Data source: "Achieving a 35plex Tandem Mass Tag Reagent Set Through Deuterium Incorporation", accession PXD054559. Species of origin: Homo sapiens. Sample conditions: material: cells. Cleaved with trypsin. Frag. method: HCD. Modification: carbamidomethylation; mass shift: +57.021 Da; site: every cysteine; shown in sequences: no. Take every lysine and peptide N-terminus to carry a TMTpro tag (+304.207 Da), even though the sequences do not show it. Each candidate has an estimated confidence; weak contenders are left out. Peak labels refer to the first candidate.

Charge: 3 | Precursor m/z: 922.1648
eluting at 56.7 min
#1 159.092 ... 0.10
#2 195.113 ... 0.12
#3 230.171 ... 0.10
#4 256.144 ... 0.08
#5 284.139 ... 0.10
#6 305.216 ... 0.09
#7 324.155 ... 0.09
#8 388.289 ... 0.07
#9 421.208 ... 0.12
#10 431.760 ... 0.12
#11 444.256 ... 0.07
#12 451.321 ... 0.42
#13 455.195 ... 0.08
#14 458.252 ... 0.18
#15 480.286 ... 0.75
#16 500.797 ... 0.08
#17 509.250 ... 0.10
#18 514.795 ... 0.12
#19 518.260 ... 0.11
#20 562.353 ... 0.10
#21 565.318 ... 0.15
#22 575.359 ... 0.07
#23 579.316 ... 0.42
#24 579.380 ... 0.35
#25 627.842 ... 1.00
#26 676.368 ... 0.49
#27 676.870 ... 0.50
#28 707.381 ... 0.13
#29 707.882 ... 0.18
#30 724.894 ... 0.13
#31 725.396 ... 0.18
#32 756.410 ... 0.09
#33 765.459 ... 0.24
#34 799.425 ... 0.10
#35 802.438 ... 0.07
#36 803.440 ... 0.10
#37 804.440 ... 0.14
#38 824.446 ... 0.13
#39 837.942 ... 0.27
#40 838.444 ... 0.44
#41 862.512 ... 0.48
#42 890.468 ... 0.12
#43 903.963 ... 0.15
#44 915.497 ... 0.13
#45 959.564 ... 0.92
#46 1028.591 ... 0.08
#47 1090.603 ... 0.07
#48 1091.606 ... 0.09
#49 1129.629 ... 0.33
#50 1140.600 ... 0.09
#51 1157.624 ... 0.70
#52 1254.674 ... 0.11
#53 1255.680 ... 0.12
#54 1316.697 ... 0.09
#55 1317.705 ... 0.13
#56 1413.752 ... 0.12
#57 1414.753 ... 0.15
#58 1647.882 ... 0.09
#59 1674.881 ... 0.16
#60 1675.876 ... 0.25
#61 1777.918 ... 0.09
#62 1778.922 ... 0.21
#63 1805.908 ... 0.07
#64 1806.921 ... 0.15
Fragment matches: y1 +K at 451.321, y2 +Q at 579.380, y3 +W at 765.459, y4 +P at 862.512, y4(2+) at 431.760, y5 +P at 959.564, y5(2+) at 480.286, y6 +M at 1090.603, y8 +PE at 1316.697, y9 +P at 1413.752, y9(2+) at 707.381, y11(2+) +PP at 804.440, b3 +GGR at 575.359, b6 +PNE at 915.497, b6(2+) at 458.252, b7 +I at 1028.591, b7(2+) at 514.795, b8 +E at 1157.624, b8(2+) at 579.316, b9 +P at 1254.674, b9(2+) at 627.842, b10(2+) +P at 676.368, b11(2+) +P at 724.894, b13 +PE at 1674.881, b13(2+) at 837.942, b14 +M at 1805.908, y2-NH3 at 562.353, b8-NH3 at 1140.600, a8 at 1129.629, a14 at 1777.918, internal PP at 195.113, internal PW-CO at 256.144, internal PW at 284.139, internal EPP at 324.155, internal EPPP at 421.208, internal PPEM at 455.195, internal PPWQ at 509.250, internal PPPPE at 518.260, W immonium at 159.092, cleaved tag at 305.216, b10(2+) 13C at 676.870, y9(2+) 13C at 707.882, b11(2+) 13C at 725.396, b13(2+) 13C at 838.444, y6 13C at 1091.606, b9 13C at 1255.680, y8 13C at 1317.705, y9 13C at 1414.753, b13 13C at 1675.876, b14 13C at 1806.921
What it could be:
* GGRPNEIEPPPPEMPPWQK - 99%
Chemical formula: C113[13C]14H196N28[15N]4O34S; Mass error: +2.2 ppm; Explained intensity: 88%; Bond coverage: 13 of 18; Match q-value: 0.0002; Measured neutral mass: 2763.473 Da; Stretches of unproven order: G1-R3, P4-E6, P12-E13